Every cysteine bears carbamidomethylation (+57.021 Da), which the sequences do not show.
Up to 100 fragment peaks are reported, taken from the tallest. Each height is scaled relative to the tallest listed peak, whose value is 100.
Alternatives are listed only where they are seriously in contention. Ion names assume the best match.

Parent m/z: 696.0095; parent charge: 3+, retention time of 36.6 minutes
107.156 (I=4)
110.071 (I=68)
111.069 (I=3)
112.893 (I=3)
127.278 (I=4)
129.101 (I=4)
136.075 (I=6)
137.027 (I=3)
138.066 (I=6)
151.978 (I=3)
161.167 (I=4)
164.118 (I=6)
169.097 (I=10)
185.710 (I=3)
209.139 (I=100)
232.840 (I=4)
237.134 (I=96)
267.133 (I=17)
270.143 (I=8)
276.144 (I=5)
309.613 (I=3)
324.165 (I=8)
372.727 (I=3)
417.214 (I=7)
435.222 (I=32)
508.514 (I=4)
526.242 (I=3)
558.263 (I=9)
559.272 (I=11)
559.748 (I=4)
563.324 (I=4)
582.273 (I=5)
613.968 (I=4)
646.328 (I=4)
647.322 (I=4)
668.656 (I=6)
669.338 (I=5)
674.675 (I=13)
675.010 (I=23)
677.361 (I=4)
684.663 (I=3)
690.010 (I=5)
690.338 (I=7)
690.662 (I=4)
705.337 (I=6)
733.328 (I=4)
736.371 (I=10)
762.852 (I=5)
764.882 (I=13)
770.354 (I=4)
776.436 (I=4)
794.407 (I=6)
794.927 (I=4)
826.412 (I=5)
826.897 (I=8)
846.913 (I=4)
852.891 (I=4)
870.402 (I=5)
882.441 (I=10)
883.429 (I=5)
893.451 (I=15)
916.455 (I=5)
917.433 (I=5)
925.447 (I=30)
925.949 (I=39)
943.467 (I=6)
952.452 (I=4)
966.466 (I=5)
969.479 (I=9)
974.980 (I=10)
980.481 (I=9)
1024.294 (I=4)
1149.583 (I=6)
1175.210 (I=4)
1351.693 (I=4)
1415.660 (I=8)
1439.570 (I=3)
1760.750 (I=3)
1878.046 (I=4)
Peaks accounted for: 110.071 (immonium H) | 136.075 (immonium Y) | 169.097 (int(PA)) | 209.139 (a2) | 237.134 (b2) | 267.133 (y2) | 270.143 (int(PAT)) | 324.165 (b3) | 417.214 (y4-H2O) | 435.222 (y4) | 558.263 (b5) | 559.272 (y10++) | 563.324 (y5) | 582.273 (b12++) | 674.675 (prec-CH4SO+++) | 675.010 (prec-CH4SO+++ iso1) | 677.361 (y6) | 690.010 (prec-H2O+++) | 690.338 (prec-NH3+++) | 705.337 (b14++) | 736.371 (y14++) | 764.882 (y15++) | 776.436 (y7) | 826.412 (b16++) | 882.441 (b9) | 893.451 (y18-CH4SO++) | 916.455 (y18-H2O++) | 925.447 (y18++) | 925.949 (y18++ iso1) | 952.452 (b19-NH3++) | 966.466 (y19-NH3++) | 969.479 (b10) | 974.980 (y19++) | 980.481 (y9)
Peptide call: HVSAYGPGLSHGM[+15.9949]VNKPATF
Estimated confidence: 99%
Other contenders: -
PTMs: oxidation on M13 | Intensity explained: 76% | Protein: Filamin-C (FLNC, Q14315) | Position in protein: 1861-1880 | Taxon: Homo sapiens | Precursor neutral mass: 2085.007 Da | Residues whose order the peaks leave open: A4-Y5, P7-L9, P17-A18, T19-F20

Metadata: The sample analysed here came from Homo sapiens. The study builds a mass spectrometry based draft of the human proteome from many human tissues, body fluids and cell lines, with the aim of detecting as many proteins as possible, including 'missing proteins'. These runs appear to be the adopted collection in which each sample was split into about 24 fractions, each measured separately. Ion dissociation was performed by HCD.